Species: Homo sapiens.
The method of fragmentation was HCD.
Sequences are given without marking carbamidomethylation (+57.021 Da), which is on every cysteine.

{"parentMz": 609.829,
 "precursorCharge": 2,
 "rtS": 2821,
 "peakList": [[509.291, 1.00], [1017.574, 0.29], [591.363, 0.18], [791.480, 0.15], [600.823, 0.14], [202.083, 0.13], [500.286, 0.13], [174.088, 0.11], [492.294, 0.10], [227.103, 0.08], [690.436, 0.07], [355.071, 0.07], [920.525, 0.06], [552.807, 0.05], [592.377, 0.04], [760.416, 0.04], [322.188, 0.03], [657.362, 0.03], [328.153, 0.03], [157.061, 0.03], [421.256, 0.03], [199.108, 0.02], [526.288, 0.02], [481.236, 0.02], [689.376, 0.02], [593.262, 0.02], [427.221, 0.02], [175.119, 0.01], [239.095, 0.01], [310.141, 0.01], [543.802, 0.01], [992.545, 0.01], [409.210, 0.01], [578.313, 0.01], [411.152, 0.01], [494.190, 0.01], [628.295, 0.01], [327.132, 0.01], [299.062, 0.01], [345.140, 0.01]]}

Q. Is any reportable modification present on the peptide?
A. The answer is no.

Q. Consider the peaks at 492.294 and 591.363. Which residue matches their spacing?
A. Observed difference: 99.069. Matching residue: valine (V). Residue mass: 99.068.

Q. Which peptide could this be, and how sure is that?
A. NSPETVVAVFR (0.99)

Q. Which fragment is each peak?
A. y1 +R 175.119 | y2 +F 322.188 | y3 +V 421.256 | y4 +A 492.294 | y5 +V 591.363 | y6 +V 690.436 | y7 +T 791.480 | y8 +E 920.525 | y9 +P 1017.574 | y9++ 509.291 | y10++ +S 552.807 | b2 +NS 202.083 | b6 628.295 | y9-H2O++ 500.286 | y10-H2O++ 543.802 | b4-NH3 411.152 | a2 174.088 | prec-H2O++ 600.823 | internal PE-CO 199.108 | internal PE 227.103 | internal PET-H2O 310.141 | internal PET 328.153 | internal PETV 427.221 | internal PETVV 526.288